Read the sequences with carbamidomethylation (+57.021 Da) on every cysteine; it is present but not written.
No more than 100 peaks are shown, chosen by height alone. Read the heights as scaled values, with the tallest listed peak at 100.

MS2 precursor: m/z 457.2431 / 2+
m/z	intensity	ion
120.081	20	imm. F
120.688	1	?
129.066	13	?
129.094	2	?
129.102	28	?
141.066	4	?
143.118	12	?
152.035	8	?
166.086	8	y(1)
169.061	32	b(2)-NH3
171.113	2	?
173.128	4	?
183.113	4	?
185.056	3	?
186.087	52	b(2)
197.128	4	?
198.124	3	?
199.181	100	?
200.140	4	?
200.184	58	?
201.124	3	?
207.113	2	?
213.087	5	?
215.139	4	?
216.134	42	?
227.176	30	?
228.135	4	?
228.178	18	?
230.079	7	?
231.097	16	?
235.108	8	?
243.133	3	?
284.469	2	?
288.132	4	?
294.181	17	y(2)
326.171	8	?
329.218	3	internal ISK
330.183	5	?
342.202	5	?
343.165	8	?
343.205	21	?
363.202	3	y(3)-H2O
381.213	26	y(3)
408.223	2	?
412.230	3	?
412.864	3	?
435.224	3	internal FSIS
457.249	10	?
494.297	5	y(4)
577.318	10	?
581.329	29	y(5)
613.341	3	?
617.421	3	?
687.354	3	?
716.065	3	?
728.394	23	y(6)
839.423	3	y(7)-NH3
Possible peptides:
1. GQFSISKF (99%)
Modifications: none; Monoisotopic mass: 912.4705 Da; Bond coverage: 6 of 7; Source protein: Protein D2-like isoform X1 (LOC113503210, A0A7E5WJL8); Protein positions: 176-183; Taxon: Trichoplusia ni; Order taken from the database: G1-Q2

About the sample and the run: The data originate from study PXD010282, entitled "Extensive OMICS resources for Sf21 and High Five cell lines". Species in the dataset: Spodoptera frugiperda and Trichoplusia ni. The sample: strain: High Five; material: cells; extract: tryptic peptides, high pH reversed-phase prefractionated; method: MaxQuant Andromeda peak list, HCD FTMS. The digestion used trypsin. Fragments with a clear isotope pattern were recalculated as singly charged ions.